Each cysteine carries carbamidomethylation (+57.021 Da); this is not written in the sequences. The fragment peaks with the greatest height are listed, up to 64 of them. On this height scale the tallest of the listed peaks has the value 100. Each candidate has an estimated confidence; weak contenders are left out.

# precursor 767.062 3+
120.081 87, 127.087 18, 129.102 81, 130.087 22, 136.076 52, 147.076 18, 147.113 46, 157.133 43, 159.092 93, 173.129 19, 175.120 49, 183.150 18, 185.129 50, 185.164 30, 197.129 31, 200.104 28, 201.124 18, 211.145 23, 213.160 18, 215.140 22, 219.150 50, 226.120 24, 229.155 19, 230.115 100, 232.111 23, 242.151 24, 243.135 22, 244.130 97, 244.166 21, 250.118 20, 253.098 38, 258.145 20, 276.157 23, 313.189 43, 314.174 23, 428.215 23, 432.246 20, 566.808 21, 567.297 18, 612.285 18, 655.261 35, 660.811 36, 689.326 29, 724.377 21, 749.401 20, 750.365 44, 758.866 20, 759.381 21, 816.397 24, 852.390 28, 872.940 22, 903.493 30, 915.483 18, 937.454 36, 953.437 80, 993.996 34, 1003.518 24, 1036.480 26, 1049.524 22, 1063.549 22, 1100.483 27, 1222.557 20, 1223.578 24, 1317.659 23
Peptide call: IAQLELDQAGEKDQELEIEK, good
PTMs: none; Elemental formula: C98H163N25O38; Share of listed intensity explained: 28%; Bond coverage: 8 of 19; Neutral mass: 2298.164 Da; Residues whose order the peaks leave open: I1-A2, D7-A9, G10-I18
Peak assignments: 147.113 [y_1 +K] | 276.157 [y_2 +E] | 1317.659 [y_11] | 816.397 [y_14^2+ +DQA] | 872.940 [y_15^2+ +L] | 937.454 [y_16^2+ +E] | 993.996 [y_17^2+ +L] | 185.129 [b_2 +IA] | 313.189 [b_3 +Q] | 129.102 [y_1-18] | 130.087 [y_1-17] | 258.145 [y_2-18] | 750.365 [y_13-17^2+] | 1049.524 [y_18-17^2+] | 1003.518 [b_18-18^2+] | 157.133 [a_2] | 428.215 [internal LDQA]

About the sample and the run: The sample was prepared from Sporothrix sp. Digest: trypsin. Measured on Orbitrap Exploris 480 (HCD).